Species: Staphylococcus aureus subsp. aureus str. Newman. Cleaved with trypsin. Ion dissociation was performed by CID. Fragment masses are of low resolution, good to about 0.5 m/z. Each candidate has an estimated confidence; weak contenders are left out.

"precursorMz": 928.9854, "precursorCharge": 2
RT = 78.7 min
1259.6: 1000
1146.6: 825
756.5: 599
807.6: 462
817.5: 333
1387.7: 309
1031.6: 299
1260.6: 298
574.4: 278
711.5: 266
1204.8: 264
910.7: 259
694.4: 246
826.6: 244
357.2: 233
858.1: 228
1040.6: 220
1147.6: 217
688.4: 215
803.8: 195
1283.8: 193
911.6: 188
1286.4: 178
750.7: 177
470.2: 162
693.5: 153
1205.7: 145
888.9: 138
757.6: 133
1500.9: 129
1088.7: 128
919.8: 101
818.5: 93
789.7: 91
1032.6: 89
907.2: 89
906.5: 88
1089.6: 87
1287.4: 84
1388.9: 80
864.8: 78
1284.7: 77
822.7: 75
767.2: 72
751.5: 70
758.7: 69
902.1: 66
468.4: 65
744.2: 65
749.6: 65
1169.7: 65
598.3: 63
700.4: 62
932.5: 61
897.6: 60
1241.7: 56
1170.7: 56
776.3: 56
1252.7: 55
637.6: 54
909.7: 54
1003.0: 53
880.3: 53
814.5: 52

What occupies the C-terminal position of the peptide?
Lysine, written K.

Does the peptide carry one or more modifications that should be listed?
Yes, it has carbamidomethylation on the N-terminus.

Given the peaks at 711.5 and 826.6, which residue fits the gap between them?
It works out to 115.1, which fits aspartate (D) (residue mass 115.0).

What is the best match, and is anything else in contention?
[Carbamidomethyl]-ADILKLDVDENPSTAAK (85%)

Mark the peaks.
357.2  b(3)+
574.4  y(6)+
598.3  b(5)+
688.4  y(7)+
693.5  b(6)-H2O+
694.4  b(6)-NH3+
711.5  b(6)+
807.6  y(15)++
817.5  y(8)+
818.5  y(8)+ isotope
826.6  b(7)+
897.6  a(8)+
919.8  precursor-H2O++
932.5  y(9)+
1031.6  y(10)+
1032.6  y(10)+ isotope
1040.6  b(9)+
1146.6  y(11)+
1147.6  y(11)+ isotope
1169.7  b(10)+
1170.7  b(10)+ isotope
1241.7  y(12)-H2O+
1259.6  y(12)+
1260.6  y(12)+ isotope
1283.8  b(11)+
1284.7  b(11)+ isotope
1387.7  y(13)+
1388.9  y(13)+ isotope
1500.9  y(14)+

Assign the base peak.
m/z 1259.6 corresponds to y(12)+, i.e. the last 12 residues (LDVDENPSTAAK), charge 1+.

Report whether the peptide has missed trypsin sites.
Yes: after K5 (1 in all).

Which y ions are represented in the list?
y6, y7, y8, y9, y10, y11, y12, y13, y14 and y15.

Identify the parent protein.
Thioredoxin (trxA, P0A0K6), residues 50 to 66; the same sequence is also encoded elsewhere (other genes: 1).